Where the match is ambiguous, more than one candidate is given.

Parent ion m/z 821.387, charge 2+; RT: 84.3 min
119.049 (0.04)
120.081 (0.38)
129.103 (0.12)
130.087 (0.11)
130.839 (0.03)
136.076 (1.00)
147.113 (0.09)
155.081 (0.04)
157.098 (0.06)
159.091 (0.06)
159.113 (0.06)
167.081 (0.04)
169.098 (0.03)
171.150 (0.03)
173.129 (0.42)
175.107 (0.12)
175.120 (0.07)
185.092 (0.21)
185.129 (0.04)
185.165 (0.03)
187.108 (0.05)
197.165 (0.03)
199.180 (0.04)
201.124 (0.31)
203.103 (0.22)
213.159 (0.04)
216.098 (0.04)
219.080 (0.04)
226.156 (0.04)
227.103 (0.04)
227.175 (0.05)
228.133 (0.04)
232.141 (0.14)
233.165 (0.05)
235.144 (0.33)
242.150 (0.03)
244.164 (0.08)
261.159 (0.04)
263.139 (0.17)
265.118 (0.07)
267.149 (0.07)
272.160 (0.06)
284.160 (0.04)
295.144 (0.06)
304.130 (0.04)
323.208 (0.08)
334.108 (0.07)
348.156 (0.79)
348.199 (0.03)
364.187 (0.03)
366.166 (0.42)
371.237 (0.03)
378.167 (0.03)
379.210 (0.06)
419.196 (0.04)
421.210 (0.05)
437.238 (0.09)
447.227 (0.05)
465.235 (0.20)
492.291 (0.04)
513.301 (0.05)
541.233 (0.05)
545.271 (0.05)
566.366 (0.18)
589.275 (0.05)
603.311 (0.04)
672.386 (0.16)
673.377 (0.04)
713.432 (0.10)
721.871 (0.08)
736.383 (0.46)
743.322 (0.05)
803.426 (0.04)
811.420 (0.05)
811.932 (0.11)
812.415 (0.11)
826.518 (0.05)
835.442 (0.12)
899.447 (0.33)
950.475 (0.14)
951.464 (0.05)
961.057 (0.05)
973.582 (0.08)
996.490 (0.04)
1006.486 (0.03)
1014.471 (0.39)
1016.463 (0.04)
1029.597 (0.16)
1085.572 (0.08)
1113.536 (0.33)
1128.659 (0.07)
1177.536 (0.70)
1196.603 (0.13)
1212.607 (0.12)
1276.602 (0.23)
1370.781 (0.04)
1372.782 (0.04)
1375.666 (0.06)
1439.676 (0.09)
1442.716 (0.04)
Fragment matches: imm(F) (120.081), imm(Y) (136.076), a2 (175.107), y1 (175.120), b2-H2O (185.092), b2 (203.103), y2 (232.141), internal-LF-CO (233.165), internal-YV-CO (235.144), internal-LF (261.159), internal-YV (263.139), internal-TY (265.118), b3-H2O (348.156), internal-TYV (364.187), b3 (366.166), internal-VYD (378.167), y3 (379.210), a4 (437.238), b4-H2O (447.227), b4 (465.235), y4 (492.291), internal-YVYD (541.233), y9(2+) (589.275), y6-CH4SO (672.386), y6 (736.383), b6 (743.322), y7-CH4SO (835.442), y7 (899.447), y8-CH4SO (950.475), y8 (1014.471), y9-CH4SO (1113.536), y9 (1177.536), y10-CH4SO (1212.607), y10 (1276.602), y11-CH4SO (1375.666), y11 (1439.676)
Likeliest peptide: TTYVYDYPM[+15.9949]LFGR
Probability correct: 99%
Alternative assignments: none
Mods: oxidation on M9
Elemental formula: C77H108N16O22S
Bond coverage: 10 of 12
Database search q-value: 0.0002
From protein: Acetyl-CoA carboxylase (WBGene00095227, A0A2A6CU41)
Species: Pristionchus pacificus
Neutral mass: 1640.759 Da
Residues whose order the peaks leave open: P8-M9

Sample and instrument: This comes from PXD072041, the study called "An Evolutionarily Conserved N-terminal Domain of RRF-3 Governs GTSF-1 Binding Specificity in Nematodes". The study's record names Caenorhabditis briggsae and Pristionchus pacificus. Sample details: material: whole animals (gravid adults); genotype: wild type; treatment: IgG control (rabbit IgG); time: adult; extract: immunoprecipitation. Digestion was done with trypsin. Instrument and fragmentation method: Q Exactive Plus, HCD.